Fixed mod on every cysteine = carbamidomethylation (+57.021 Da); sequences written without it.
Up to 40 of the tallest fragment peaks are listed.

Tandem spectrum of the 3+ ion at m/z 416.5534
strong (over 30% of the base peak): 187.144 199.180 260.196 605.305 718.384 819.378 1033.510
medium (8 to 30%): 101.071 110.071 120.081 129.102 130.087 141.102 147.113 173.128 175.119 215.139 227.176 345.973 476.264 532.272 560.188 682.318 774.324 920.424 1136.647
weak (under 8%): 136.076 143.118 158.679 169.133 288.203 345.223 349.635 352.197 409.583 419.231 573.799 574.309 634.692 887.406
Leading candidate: TLLTHFCDLK
Probability correct: 99%
Other contenders: none close
Precursor error: +0.3 ppm
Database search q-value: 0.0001
Protein match: Sorting nexin-25 (SNX25, Q9H3E2)
Species: Homo sapiens
Neutral mass: 1246.638 Da
Explained peaks: 147.113 (y1); 260.196 (y2); 682.318 (y5); 819.378 (y6); 920.424 (y7); 1033.510 (y8); 573.799 (y9²⁺); 215.139 (b2); 129.102 (y1-H2O); 130.087 (y1-NH3); 187.144 (a2); 199.180 (LL-CO internal); 227.176 (LL internal); 352.197 (LTH internal); 560.188 (HFCD internal); 110.071 (imm(H)); 120.081 (imm(F))

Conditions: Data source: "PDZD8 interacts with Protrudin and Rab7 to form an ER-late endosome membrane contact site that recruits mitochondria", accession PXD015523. In terms of species, the sample is from Homo sapiens. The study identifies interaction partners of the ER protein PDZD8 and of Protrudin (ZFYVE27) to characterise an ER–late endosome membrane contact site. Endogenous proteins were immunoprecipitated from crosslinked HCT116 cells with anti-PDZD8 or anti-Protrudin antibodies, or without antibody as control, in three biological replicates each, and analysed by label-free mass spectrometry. Recorded for this sample: strain: HCT116; material: cells; treatment: DSP crosslinking; extract: immunoprecipitation, on-bead tryptic digest. The digest was prepared with trypsin. Which instrument? Q Exactive Plus. Peaks come from MaxQuant's processed lists, in which most multiply charged fragments are given as 1+.